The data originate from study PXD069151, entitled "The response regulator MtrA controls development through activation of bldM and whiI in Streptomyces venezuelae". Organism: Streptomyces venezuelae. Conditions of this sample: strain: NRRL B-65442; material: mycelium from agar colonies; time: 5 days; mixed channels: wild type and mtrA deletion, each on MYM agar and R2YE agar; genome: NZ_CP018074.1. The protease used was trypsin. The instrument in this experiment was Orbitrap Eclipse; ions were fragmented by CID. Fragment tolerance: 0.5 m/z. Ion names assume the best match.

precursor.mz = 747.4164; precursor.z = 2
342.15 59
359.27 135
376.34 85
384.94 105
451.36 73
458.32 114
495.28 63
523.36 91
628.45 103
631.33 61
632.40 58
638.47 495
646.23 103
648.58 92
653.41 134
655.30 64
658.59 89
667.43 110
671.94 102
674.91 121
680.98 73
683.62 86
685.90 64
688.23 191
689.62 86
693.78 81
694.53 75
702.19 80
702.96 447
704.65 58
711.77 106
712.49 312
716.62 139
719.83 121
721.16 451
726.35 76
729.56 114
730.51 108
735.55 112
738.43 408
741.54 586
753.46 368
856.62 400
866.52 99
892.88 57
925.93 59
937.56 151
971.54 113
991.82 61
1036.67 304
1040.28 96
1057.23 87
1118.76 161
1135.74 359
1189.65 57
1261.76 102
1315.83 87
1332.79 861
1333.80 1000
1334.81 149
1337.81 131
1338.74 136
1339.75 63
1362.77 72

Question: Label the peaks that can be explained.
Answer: 359.27 is y3, 458.32 is y4, 628.45 is y6, 741.54 is y7, 856.62 is y8, 971.54 is y9, 1118.76 is y10, 376.34 is b1, 523.36 is b2, 638.47 is b3, 753.46 is b4, 866.52 is b5, 937.56 is b6, 1036.67 is b7, 1135.74 is b8, 342.15 is y3-NH3, 735.55 is b4-H2O, 495.28 is a2, 738.43 is parent-H2O^2

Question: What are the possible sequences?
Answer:
- (+304.21)-AFDDIAVVPSR (confidence 99%)

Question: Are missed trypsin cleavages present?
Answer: No missed sites.

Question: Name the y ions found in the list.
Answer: y3, y4, y6, y7, y8, y9 and y10.

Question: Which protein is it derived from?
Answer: GuaB3 family IMP dehydrogenase-related protein (DEJ46_15280, A0A5P2AQC6), residues 17 to 27 (shared; other genes: 2).